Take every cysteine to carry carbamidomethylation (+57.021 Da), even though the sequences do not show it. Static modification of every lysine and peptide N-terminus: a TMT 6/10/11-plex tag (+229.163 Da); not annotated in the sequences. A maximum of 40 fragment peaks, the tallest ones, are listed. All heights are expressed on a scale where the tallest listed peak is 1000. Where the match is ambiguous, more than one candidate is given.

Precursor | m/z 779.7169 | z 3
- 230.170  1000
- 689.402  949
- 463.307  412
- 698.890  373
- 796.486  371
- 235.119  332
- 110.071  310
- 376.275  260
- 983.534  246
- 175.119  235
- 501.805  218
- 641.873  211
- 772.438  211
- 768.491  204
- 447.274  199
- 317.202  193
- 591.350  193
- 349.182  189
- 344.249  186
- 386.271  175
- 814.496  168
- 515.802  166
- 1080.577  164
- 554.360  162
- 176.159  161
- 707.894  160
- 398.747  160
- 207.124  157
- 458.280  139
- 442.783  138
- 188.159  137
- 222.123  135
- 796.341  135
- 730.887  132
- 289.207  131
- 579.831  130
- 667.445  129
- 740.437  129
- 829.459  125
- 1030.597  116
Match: RVS[Phospho]LEPHQGPGT[Phospho]PESK
P(correct): 0.99
Modifications: phosphorylation on S3 and phosphorylation on T12
Formula: C89[13C]8H161N25[15N]2O35P2
Calculated monoisotopic mass: 2336.1333 Da
Intensity explained: 60%
Cleavages seen: 4 of 15
Protein match: Nuclear mitotic apparatus protein 1 (NUMA1, Q14980)
Protein positions: 1989-2004
Taxon: Homo sapiens
Neutral mass: 2336.129 Da
Fragment annotation: {"imm H": 110.071, "int(PH-CO)": 207.124, "cleaved tag": 230.170, "int(PH)": 235.119, "y1": 376.275, "b1": 386.271, "b5-H3PO4^2": 398.747, "b6-H3PO4^2": 447.274, "y2": 463.307, "b7-H3PO4^2": 515.802, "b3-H3PO4": 554.360, "b8-H3PO4^2": 579.831, "b4-H3PO4": 667.445, "y4": 689.402, "y5-H3PO4": 772.438, "b5-H3PO4": 796.486, "y6-H3PO4": 829.459, "y8-H3PO4": 983.534, "b7-H3PO4": 1030.597}

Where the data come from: The sample was sourced from Homo sapiens. Recorded for this sample: strain: KKU-100; material: biliary tract cancer cells; extract: IMAC phosphopeptide enrichment. The peptides come from proteins digested with trypsin. The data come from Q Exactive.